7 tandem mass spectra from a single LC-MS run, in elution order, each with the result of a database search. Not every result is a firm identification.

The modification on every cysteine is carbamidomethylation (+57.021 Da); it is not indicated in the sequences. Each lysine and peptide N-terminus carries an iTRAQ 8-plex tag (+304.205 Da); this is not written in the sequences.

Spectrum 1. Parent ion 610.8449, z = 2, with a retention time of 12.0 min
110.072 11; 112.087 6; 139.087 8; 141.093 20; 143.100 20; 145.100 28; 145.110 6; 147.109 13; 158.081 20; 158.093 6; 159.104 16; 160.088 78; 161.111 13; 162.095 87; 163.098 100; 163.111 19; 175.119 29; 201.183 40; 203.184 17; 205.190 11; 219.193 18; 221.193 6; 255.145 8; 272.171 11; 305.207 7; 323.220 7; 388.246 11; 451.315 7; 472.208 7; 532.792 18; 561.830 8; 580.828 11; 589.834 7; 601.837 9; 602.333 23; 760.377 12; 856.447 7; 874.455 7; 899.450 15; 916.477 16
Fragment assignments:
ion	m/z
y1 +R	175.12
y2 +P	272.17
y1-17	158.09
y2-17	255.15
parent-18^2	601.84
parent-17^2	602.33
R-17 immonium	112.09
Sequences that fit:
  TQAGMRPR, fairly confident, 90%
Modified residues: only the fixed ones
Protein match: Collagen alpha-1(XII) chain (COL12A1, Q99715)

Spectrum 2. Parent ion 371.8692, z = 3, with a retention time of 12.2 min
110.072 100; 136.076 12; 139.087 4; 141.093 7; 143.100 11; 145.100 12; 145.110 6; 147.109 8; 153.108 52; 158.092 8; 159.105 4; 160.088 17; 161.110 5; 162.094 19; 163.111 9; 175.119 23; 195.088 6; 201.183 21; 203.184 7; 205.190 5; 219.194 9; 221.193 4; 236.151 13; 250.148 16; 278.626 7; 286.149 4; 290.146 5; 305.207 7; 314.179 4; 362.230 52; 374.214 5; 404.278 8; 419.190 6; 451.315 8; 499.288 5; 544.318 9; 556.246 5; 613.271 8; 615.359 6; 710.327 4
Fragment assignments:
ion	m/z
y1 +R	175.12
y2 +D	290.15
y3 +E	419.19
y4 +H	556.25
y4^2	278.63
y5 +G	613.27
y6 +P	710.33
b1 +V	404.28
y1-17	158.09
H immonium	110.07
Sequences that fit:
  VPGHEDR, confident, 99%
Modified residues: only the fixed ones
Protein match: Tenascin-X (TNXB, P22105)

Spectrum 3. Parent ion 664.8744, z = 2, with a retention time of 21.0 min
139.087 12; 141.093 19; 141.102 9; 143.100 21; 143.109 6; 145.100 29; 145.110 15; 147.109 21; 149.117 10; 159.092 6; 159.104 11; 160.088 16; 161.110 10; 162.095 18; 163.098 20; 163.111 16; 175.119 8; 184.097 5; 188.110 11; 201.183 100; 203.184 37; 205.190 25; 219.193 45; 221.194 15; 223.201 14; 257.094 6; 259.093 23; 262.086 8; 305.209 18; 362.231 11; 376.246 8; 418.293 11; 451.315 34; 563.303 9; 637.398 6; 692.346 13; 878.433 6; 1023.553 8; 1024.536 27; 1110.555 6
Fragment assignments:
ion	m/z
y1 +K	451.32
y2 +W	637.40
b1 +G	362.23
b4 +SGG	563.30
b5 +E	692.35
b6 +W	878.43
W immonium	159.09
cleaved tag	305.21
Sequences that fit:
  GSGGEWK, fairly confident, 90%
Modified residues: only the fixed ones
Protein match: Neuroblast differentiation-associated protein AHNAK (AHNAK, Q09666)

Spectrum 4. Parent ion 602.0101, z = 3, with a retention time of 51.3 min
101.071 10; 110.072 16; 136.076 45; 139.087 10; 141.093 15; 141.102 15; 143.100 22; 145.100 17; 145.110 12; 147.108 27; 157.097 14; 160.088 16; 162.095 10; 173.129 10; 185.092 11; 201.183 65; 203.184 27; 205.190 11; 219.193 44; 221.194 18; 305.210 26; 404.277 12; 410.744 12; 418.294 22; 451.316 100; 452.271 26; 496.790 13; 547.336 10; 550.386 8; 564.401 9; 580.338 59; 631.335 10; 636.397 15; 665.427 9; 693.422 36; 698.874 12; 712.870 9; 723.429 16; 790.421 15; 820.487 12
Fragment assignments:
ion	m/z
y1 +K	451.32
y3 +GQ	636.40
y4 +S	723.43
y5 +P	820.49
y5^2	410.74
b2 +FQ	580.34
b3 +L	693.42
a3	665.43
Q immonium	101.07
cleaved tag	305.21
Sequences that fit:
  FQLFGSPSGQK, confident, 99%
Modified residues: only the fixed ones
Protein match: Lactotransferrin (LTF, P02788)

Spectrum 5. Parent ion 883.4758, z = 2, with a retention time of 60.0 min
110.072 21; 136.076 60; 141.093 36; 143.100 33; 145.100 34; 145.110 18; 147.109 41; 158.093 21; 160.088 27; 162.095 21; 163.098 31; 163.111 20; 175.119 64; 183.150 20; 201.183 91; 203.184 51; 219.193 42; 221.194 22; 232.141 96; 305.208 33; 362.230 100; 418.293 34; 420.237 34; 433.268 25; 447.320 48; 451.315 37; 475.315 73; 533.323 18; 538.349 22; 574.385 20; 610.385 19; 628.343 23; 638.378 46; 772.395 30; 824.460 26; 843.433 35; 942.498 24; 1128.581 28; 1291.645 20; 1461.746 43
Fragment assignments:
ion	m/z
y1 +R	175.12
y2 +G	232.14
y7	772.40
y8 +A	843.43
y9 +V	942.50
y10 +W	1128.58
y11 +Y	1291.65
b1 +G	362.23
b2 +L	475.32
b3 +Y	638.38
b4 +W	824.46
y1-17	158.09
a2	447.32
a3	610.39
Y immonium	136.08
Sequences that fit:
  GLYWVAPLNTDGR, confident, 99%
Modified residues: only the fixed ones
Protein match: Olfactomedin-4 (OLFM4, Q6UX06)

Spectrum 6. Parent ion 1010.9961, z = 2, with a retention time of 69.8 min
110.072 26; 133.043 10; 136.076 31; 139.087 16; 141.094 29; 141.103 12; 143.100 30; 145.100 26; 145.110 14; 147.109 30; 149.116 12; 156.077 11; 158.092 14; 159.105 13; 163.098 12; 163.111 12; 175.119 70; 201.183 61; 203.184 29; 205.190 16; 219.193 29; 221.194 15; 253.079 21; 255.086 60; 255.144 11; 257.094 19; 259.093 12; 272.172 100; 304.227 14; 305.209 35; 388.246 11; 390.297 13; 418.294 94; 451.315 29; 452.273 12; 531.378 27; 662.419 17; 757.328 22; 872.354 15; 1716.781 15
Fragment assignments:
ion	m/z
y1 +R	175.12
y6	757.33
y7 +D	872.35
b1 +L	418.29
b2 +L	531.38
b3 +M	662.42
y1-17	158.09
a1	390.30
C(cam) immonium	133.04
Y immonium	136.08
cleaved tag	305.21
Sequences that fit:
  LLMMAGIDDCYTSAR, fairly confident, 90%
Modified residues: only the fixed ones
Protein match: Small ribosomal subunit protein uS5 (RPS2, P15880)

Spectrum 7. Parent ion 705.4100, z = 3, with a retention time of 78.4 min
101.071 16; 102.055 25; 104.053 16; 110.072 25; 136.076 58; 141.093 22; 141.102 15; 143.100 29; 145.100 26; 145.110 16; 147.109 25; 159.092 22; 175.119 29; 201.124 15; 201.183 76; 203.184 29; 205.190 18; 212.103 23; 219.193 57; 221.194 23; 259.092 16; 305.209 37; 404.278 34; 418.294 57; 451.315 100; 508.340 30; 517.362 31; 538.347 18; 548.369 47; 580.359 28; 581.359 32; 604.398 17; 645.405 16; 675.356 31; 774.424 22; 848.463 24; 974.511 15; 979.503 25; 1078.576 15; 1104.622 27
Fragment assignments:
ion	m/z
y1 +K	451.32
y2 +G	508.34
b3 +SVI	604.40
b9	1104.62
E immonium	102.06
Sequences that fit:
  SVISGGLDALEFIGK, leaning, 65%

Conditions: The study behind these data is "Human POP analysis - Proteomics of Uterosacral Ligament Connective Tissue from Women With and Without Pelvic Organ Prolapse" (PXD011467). In terms of species, the sample is from Homo sapiens. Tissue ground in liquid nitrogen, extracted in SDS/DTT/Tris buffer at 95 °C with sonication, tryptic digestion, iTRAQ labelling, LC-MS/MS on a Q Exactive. Conditions of this sample: material: uterosacral ligament connective tissue. Proteolytic enzyme: trypsin. The experiment used Q Exactive as its mass spectrometer.